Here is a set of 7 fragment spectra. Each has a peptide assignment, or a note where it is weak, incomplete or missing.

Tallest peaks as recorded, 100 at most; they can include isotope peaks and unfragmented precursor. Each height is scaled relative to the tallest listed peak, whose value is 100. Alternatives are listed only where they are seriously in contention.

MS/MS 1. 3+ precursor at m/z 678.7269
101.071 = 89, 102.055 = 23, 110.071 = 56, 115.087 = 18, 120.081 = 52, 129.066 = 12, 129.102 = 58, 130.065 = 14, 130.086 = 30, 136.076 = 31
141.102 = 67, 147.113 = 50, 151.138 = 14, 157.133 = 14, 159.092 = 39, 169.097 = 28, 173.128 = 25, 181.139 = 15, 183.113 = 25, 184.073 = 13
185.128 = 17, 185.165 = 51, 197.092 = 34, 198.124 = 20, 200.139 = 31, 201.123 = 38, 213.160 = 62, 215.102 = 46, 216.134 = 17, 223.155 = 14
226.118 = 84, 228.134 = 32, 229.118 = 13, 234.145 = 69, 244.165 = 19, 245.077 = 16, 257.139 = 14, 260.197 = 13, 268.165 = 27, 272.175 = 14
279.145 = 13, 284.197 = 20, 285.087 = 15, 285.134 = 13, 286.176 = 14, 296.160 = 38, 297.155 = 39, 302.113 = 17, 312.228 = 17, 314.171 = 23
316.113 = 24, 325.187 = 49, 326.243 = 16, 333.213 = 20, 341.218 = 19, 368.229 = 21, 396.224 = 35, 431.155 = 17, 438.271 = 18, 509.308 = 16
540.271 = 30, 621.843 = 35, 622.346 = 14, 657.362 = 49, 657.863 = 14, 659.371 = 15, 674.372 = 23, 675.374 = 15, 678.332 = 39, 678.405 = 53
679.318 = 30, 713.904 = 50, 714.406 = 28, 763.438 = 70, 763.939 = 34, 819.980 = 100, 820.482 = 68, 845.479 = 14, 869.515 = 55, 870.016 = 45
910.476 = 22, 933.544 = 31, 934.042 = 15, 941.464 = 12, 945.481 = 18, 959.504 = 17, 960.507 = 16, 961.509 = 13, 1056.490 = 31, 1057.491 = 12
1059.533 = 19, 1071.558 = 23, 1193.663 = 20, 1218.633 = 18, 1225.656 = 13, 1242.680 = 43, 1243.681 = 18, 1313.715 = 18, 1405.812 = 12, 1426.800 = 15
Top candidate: APQVLVLAPTRELANQVSK
Match confidence: near certain
Peak identities: immonium Q = 101.071, immonium E = 102.055, y1-H2O = 129.102, y1-NH3 = 130.086, a2 = 141.102, y1 = 147.113, b2 = 169.097, y2-H2O = 216.134, y2 = 234.145, b3-H2O = 279.145, int(VLA) = 284.197, int(ELA-H2O) = 296.160, b3 = 297.155, int(VLV) = 312.228, int(ELA) = 314.171, int(PQV) = 325.187, int(LVL) = 326.243, y3 = 333.213, int(QVL) = 341.218, a4 = 368.229, b4 = 396.224, int(PQVL) = 438.271, b5 = 509.308, y11²⁺ = 621.843, y11²⁺ M+1 = 622.346, y12²⁺ = 657.362, y12²⁺ M+1 = 657.863, y13²⁺ = 713.904, y13²⁺ M+1 = 714.406, y14²⁺ = 763.438, y14²⁺ M+1 = 763.939, y15²⁺ = 819.980, y15²⁺ M+1 = 820.482, y16²⁺ = 869.515, y16²⁺ M+1 = 870.016, y17²⁺ = 933.544, y17²⁺ M+1 = 934.042, y11-NH3 = 1225.656, y11 = 1242.680, y11 M+1 = 1243.681, y12 = 1313.715, y13 = 1426.800

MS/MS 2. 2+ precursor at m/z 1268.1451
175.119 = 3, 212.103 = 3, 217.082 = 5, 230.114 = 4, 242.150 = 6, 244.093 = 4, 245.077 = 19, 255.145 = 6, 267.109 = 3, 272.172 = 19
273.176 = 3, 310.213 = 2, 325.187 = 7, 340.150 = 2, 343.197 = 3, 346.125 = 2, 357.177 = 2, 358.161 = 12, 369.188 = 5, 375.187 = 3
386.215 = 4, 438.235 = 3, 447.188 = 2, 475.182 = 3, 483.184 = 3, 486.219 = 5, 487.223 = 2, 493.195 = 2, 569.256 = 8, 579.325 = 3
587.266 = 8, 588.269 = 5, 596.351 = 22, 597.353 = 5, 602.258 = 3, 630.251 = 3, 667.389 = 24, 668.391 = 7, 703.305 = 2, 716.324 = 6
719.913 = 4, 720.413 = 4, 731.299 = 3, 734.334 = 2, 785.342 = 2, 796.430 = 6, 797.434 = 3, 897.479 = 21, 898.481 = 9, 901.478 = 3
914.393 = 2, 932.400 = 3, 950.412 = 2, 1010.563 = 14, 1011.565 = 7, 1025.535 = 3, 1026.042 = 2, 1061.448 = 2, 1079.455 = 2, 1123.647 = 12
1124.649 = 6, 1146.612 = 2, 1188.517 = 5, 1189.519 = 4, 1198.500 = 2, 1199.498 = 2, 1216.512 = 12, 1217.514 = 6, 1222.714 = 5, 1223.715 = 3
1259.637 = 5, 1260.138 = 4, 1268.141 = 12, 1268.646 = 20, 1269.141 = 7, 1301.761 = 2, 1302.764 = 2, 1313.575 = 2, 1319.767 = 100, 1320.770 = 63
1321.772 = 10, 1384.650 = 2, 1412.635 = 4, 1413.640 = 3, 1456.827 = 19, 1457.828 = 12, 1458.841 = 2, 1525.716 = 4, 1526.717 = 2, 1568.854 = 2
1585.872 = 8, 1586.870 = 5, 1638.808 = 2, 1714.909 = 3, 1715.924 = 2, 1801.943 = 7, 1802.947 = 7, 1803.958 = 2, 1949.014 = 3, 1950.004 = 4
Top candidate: DQ(+0.98)LQTFSEEHPVLLTEAPLNPR
Match confidence: very likely
Lower-ranked matches: DQLQ(+0.98)TFSEEHPVLLTEAPLNPR, long shot
Peak identities for the first candidate: y1 = 175.119, int(NP) = 212.103, a2 = 217.082, int(QT) = 230.114, int(LQ) = 242.150, b2 = 245.077, y2-NH3 = 255.145, int(EH) = 267.109, y2 = 272.172, y2 M+1 = 273.176, int(PVL) = 310.213, int(PLN) = 325.187, b3-H2O = 340.150, int(LQT) = 343.197, int(SEE) = 346.125, b3 = 358.161, y3-NH3 = 369.188, y3 = 386.215, int(SEEH) = 483.184, b4 = 486.219, b4 M+1 = 487.223, int(FSEE) = 493.195, b5-H2O = 569.256, y5-NH3 = 579.325, b5 = 587.266, b5 M+1 = 588.269, y5 = 596.351, y5 M+1 = 597.353, y6 = 667.389, y6 M+1 = 668.391, b6-H2O = 716.324, y13-H2O²⁺ = 719.913, y13-H2O²⁺ M+1 = 720.413, b6 = 734.334, y7 = 796.430, y7 M+1 = 797.434, y8 = 897.479, y8 M+1 = 898.481, y16²⁺ = 901.478, b8-H2O = 932.400, b8 = 950.412, y9 = 1010.563, y9 M+1 = 1011.565, y18²⁺ = 1025.535, y18²⁺ M+1 = 1026.042, b9-H2O = 1061.448, b9 = 1079.455, y10 = 1123.647, y10 M+1 = 1124.649, a10 = 1188.517, a10 M+1 = 1189.519, b10-H2O = 1198.500, b10-H2O M+1 = 1199.498, b10 = 1216.512, b10 M+1 = 1217.514, y11 = 1222.714, y11 M+1 = 1223.715, p-NH3²⁺ = 1259.637, p-NH3²⁺ M+1 = 1260.138, p²⁺ = 1268.141, p²⁺ M+1 = 1268.646, p²⁺ M+2 = 1269.141, y12-H2O = 1301.761, y12-H2O M+1 = 1302.764, b11 = 1313.575, y12 = 1319.767, y12 M+1 = 1320.770, y12 M+2 = 1321.772, b12 = 1412.635, b12 M+1 = 1413.640, y13 = 1456.827, y13 M+1 = 1457.828, y13 M+2 = 1458.841, b13 = 1525.716, b13 M+1 = 1526.717, y14-NH3 = 1568.854, y14 = 1585.872, y14 M+1 = 1586.870, b14 = 1638.808, y15 = 1714.909, y15 M+1 = 1715.924, y16 = 1801.943, y16 M+1 = 1802.947, y16 M+2 = 1803.958, y17 = 1949.014, y17 M+1 = 1950.004

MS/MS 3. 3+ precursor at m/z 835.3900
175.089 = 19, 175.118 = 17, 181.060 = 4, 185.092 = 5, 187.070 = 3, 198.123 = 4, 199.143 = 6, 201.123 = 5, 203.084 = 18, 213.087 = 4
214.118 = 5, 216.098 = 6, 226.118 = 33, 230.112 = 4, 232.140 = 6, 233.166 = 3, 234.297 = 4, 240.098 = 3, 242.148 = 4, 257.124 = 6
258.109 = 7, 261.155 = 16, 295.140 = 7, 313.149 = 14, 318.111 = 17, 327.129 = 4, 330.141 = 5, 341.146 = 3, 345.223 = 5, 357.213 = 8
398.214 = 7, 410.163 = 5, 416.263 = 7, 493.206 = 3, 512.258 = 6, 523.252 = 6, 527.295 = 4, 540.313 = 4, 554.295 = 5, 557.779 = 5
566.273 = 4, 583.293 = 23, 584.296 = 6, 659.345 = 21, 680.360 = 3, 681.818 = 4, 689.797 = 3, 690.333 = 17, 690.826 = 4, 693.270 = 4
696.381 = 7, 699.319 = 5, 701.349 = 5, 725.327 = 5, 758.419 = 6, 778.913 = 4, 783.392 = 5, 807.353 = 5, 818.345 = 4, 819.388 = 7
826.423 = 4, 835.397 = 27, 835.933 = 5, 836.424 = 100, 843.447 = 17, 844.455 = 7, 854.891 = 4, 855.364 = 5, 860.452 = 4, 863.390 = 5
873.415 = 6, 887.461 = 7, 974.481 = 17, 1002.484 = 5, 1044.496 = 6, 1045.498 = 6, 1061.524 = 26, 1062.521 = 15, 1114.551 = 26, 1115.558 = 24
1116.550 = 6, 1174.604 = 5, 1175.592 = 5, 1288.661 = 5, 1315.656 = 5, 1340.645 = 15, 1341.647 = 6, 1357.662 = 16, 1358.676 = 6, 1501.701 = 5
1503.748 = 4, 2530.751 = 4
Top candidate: MADPQSIQ(+0.98)ESQNLSMFLANHNK
Match confidence: likely
Lower-ranked matches: MADPQ(+0.98)SIQESQNLSMFLANHNK, long shot; MADPQSIQESQ(+0.98)NLSMFLANHNK, long shot
Peak identities for the first candidate: a2 = 175.089, b2 = 203.084, y2 = 261.155, int(PQS-H2O) = 295.140, int(PQS) = 313.149, b3 = 318.111, int(SQN) = 330.141, int(DPQ) = 341.146, y3 = 398.214, y4 = 512.258, y5-NH3 = 566.273, y5 = 583.293, y5 M+1 = 584.296, y6 = 696.381, b7-H2O = 725.327, y7-NH3 = 826.423, y7 = 843.447, y7 M+1 = 844.455, b8-NH3 = 855.364, y8 = 974.481, y9-NH3 = 1044.496, y18²⁺ = 1045.498, y9 = 1061.524, y9 M+1 = 1062.521, y10 = 1174.604, y11 = 1288.661, y13 = 1503.748

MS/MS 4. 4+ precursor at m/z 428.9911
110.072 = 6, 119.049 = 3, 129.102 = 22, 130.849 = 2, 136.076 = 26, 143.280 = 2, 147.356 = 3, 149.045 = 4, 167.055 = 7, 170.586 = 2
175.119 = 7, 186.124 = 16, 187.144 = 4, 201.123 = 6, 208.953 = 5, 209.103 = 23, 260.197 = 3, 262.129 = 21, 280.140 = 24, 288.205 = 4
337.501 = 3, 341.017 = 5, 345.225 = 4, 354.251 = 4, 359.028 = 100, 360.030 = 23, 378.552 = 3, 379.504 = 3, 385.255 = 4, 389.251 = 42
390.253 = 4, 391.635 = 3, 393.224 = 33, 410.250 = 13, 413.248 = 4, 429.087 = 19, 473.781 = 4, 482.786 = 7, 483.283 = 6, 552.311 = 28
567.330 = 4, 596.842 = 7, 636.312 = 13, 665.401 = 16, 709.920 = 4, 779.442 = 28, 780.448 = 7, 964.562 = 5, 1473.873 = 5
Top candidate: HAALQDIGKNIYTIR
Match confidence: near certain
Peak identities: immonium H = 110.072, immonium Y = 136.076, y1 = 175.119, y3-H2O²⁺ = 186.124, b2 = 209.103, b3-H2O = 262.129, b3 = 280.140, y2 = 288.205, y3 = 389.251, y3 M+1 = 390.253, b4 = 393.224, int(IGKN) = 413.248, y8-H2O²⁺ = 473.781, y8²⁺ = 482.786, y8²⁺ M+1 = 483.283, y4 = 552.311, y10²⁺ = 596.842, b6 = 636.312, y5 = 665.401, y6 = 779.442, y6 M+1 = 780.448, y8 = 964.562

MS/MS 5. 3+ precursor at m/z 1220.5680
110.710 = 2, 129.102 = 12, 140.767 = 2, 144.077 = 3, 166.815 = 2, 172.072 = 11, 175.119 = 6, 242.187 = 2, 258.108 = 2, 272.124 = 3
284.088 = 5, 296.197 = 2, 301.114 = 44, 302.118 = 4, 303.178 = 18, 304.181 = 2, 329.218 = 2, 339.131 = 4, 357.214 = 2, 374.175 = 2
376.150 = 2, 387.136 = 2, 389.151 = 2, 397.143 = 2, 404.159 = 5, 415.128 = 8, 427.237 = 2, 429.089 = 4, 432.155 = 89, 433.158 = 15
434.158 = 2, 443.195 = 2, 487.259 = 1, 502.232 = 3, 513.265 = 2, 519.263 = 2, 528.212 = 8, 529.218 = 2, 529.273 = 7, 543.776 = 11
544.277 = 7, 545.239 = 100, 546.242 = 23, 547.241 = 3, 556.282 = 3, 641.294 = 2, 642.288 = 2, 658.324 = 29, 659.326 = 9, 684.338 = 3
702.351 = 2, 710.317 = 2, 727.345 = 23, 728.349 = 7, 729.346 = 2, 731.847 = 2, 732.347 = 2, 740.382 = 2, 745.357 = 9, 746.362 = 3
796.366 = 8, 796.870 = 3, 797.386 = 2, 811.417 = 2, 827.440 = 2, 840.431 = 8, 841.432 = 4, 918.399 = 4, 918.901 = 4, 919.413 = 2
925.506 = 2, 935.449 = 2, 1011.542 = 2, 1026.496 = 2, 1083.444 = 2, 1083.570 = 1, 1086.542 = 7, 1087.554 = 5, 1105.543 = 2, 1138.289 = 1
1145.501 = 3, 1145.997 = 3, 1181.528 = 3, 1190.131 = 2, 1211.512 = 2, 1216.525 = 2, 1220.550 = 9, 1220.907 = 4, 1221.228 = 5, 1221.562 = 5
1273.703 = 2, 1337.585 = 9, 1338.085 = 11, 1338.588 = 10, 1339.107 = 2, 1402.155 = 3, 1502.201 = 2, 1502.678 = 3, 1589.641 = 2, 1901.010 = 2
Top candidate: (+43.01)-QEMLLSLKPSEAPELDEDEGFGDWSQRPEQR
Match confidence: near certain
Peak identities: a1 = 144.077, b1 = 172.072, y1 = 175.119, int(LK) = 242.187, int(EQ) = 258.108, b2-NH3 = 284.088, b2 = 301.114, b2 M+1 = 302.118, y2 = 303.178, y2 M+1 = 304.181, int(SLK) = 329.218, int(EML) = 374.175, a3 = 404.159, b3-NH3 = 415.128, b3 = 432.155, b3 M+1 = 433.158, b3 M+2 = 434.158, int(EMLL) = 487.259, b4-NH3 = 528.212, b4-NH3 M+1 = 529.218, y4 = 529.273, y8²⁺ = 543.776, y8²⁺ M+1 = 544.277, b4 = 545.239, b4 M+1 = 546.242, b4 M+2 = 547.241, b5-NH3 = 641.294, b5 = 658.324, b5 M+1 = 659.326, b6-H2O = 727.345, b6-H2O M+1 = 728.349, b6-H2O M+2 = 729.346, y12²⁺ = 731.847, y12²⁺ M+1 = 732.347, b6 = 745.357, b6 M+1 = 746.362, y13²⁺ = 796.366, y13²⁺ M+1 = 796.870, b7-H2O = 840.431, b7-H2O M+1 = 841.432, y15²⁺ = 918.399, y15²⁺ M+1 = 918.901, y8 = 1086.542, y8 M+1 = 1087.554, y19²⁺ = 1145.501, y19²⁺ M+1 = 1145.997, y23²⁺ = 1337.585, y23²⁺ M+1 = 1338.085, y23²⁺ M+2 = 1338.588

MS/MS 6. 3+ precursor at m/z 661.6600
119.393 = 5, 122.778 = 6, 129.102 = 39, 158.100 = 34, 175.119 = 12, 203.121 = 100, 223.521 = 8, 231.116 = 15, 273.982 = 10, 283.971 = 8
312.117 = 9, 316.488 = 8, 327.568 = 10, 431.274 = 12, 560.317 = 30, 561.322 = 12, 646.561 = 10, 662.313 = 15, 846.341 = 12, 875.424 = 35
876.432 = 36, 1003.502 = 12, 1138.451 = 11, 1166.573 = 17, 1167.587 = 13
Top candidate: MVQEAEKYKAEDEKQR isolated at M+1
Match confidence: very likely
Peak identities: y1 = 175.119, a2 = 203.121, b2 = 231.116, y3 = 431.274, y4 = 560.317, y4 M+1 = 561.322, y7 = 875.424, y14²⁺ = 876.432, y9 = 1166.573

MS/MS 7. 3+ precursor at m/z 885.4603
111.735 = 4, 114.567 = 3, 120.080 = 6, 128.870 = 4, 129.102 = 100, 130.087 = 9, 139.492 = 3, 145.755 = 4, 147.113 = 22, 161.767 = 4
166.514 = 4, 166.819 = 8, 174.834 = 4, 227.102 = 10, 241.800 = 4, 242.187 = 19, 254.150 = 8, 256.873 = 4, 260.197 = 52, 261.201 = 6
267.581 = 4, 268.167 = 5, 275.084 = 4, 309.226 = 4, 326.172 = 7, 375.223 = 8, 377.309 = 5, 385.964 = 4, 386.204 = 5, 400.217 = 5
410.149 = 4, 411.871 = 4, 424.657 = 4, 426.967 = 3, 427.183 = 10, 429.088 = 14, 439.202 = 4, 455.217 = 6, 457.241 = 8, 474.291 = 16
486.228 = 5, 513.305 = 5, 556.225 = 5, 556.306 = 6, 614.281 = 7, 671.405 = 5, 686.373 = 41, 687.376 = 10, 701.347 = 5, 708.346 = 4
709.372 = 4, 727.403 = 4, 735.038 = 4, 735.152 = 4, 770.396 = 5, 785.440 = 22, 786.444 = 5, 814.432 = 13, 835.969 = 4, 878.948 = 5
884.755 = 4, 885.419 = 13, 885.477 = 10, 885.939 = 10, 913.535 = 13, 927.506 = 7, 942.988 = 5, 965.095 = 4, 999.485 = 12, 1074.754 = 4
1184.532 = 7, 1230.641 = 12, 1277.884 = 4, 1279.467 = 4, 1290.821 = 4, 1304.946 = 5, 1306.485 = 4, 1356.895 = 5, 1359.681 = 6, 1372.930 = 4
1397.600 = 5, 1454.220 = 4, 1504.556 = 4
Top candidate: (+43.01)-LKGDVDVSLPEVEGEMKVPDVDIK
Match confidence: near certain
Peak identities: a1 = 129.102, y1-NH3 = 130.087, y1 = 147.113, int(PE) = 227.102, y2-H2O = 242.187, y2 = 260.197, y2 M+1 = 261.201, b2-NH3 = 268.167, int(PEV) = 326.172, y3 = 375.223, int(KGDV) = 400.217, int(PDVD) = 427.183, int(PEVE) = 455.217, b4 = 457.241, y4 = 474.291, b5 = 556.306, y6 = 686.373, y6 M+1 = 687.376, b7 = 770.396, y7 = 785.440, y7 M+1 = 786.444, y8 = 913.535, y17²⁺ = 942.988, y11 = 1230.641, y12 = 1359.681

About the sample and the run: Sample from Homo sapiens. Enzyme: trypsin. Fragmentation method: HCD.